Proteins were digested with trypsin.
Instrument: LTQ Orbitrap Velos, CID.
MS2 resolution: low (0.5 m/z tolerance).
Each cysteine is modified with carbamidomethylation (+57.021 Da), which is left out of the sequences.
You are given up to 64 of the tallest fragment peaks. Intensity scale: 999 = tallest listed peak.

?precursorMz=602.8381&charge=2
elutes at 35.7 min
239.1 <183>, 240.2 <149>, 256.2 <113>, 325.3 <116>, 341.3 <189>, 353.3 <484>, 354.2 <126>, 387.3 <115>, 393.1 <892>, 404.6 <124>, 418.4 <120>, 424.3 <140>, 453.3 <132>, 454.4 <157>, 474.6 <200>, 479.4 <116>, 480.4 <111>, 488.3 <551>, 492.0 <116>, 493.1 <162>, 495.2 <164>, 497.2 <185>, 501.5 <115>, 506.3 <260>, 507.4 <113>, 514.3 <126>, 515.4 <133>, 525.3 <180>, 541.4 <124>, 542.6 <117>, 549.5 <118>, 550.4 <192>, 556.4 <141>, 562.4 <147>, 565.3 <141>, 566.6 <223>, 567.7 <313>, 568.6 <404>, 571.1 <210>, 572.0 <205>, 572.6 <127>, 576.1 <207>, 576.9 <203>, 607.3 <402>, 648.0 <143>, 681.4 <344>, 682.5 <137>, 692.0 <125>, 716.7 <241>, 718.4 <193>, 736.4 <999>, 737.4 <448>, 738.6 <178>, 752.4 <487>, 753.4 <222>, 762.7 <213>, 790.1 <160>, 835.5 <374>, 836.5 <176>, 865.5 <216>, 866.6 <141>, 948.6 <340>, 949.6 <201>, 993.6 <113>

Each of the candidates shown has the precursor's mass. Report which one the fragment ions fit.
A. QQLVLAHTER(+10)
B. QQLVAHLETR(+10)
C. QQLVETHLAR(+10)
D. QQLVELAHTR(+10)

C. b and y ion matches: 6 for A, 6 for B, 8 for C and 6 for D.

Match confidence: almost certain, 99%
Fragment annotation: 239.1: b2-H2O or y2-NH3, 256.2: y2, 418.4: y7^2, 488.3: y4-H2O, 506.3: y4, 507.4: y4+i, 607.3: y5, 681.4: b6-H2O, 682.5: b6-H2O+i, 718.4: y6-H2O, 736.4: y6, 737.4: y6+i, 835.5: y7, 948.6: y8